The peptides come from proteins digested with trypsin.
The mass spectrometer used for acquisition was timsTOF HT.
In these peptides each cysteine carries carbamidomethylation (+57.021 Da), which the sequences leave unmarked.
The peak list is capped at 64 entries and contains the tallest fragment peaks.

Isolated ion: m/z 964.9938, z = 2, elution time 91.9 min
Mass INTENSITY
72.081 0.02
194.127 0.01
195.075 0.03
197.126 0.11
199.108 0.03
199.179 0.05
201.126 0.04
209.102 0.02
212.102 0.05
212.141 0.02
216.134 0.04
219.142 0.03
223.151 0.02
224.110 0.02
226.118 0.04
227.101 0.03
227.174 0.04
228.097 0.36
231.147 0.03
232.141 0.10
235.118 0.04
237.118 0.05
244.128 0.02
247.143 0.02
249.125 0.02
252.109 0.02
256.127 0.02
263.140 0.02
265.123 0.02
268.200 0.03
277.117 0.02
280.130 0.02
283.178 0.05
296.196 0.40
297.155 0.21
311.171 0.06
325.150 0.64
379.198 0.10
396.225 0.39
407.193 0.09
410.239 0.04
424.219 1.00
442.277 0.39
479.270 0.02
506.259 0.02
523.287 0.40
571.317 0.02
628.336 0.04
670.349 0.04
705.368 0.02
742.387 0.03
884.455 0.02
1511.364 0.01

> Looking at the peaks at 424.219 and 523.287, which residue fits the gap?
The two peaks differ by 99.068; this matches valine (V), residue mass 99.068.

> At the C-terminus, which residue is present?
Arginine [R].

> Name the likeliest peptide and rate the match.
(+42.01)-ANPVVFFDIAANGEPLGR (high)

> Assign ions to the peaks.
y2+ at 232.14, y4+ at 442.28, y5+ at 571.32, y6+ at 628.34, y7+ at 742.39, y9+ at 884.46, b2+ at 228.10, b3+ at 325.15, b4+ at 424.22, b5+ at 523.29, b6+ at 670.35, b4-NH3+ at 407.19, b5-NH3+ at 506.26, a3+ at 297.16, a4+ at 396.23, internal PV at 197.13, internal EP-CO at 199.11, internal NP at 212.10, internal EP at 227.10, internal VF at 247.14, internal PVV at 296.20, internal NPV at 311.17, internal NPVV at 410.24, imm. V at 72.08

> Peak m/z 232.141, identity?
m/z 232.141: y2+, the last 2 residues (GR), charge 1+.

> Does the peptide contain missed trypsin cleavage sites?
No missed sites.

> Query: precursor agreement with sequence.
Against the calculated m/z of 964.9969, the error is -3.2 ppm.

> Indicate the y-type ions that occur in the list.
y2, y4, y5, y6, y7 and y9.